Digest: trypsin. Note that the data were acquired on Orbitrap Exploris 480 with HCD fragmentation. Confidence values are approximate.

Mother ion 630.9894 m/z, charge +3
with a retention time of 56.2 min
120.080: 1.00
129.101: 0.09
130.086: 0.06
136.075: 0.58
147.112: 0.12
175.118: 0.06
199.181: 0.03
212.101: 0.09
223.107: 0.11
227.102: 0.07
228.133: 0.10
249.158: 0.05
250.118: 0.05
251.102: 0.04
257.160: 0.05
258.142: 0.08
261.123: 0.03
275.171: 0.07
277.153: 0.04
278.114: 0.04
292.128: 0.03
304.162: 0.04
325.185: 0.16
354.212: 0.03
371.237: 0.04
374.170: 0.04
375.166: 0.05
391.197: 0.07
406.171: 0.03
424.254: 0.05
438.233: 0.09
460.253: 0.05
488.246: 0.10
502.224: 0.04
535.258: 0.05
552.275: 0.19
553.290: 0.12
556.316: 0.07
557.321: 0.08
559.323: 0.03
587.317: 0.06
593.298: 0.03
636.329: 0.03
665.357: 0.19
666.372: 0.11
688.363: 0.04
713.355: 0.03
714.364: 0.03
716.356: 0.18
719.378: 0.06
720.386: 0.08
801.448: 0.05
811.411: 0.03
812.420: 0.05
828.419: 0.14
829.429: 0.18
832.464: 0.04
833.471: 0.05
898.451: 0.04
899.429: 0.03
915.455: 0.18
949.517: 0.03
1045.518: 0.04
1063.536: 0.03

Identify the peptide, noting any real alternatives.
YPNIVELFSYLNYQK
Chance of being right: 0.99
Competing matches: none

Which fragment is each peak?
imm(F)	120.080
imm(Y)	136.075
y_5	665.357
y_4	552.275
y_7	915.455
b_6	716.356
b_7	829.429
internal PNI	325.185
y_6	828.419
y_1	147.112
internal SY-CO	223.107
b_4	488.246
internal NI	228.133
internal PN	212.101
y_3	438.233
y_1-H2O	129.101
y_2-NH3	258.142
internal YLN	391.197
y_2	275.171
b_5	587.317
y_1-NH3	130.086
b_3	375.166
a_7	801.448
internal YL-CO	249.158
y_2-H2O	257.160
a_4	460.253
y_4-NH3	535.258
internal PNIV	424.254
internal NY-CO	250.118
b_7-NH3	812.420
a_6	688.363
internal SY	251.102
b_9-H2O	1045.518
internal YL	277.153
internal NY	278.114
internal YQ	292.128
b_9	1063.536
b_2	261.123
a_5	559.323
internal NYQ	406.171
Likely interfering peptide: TEGELLLSVLLYGQPVR (3+, m/z 629.69): y_1 175.118, y_3 371.237, y_5 556.316, y_6 719.378, y_7 832.464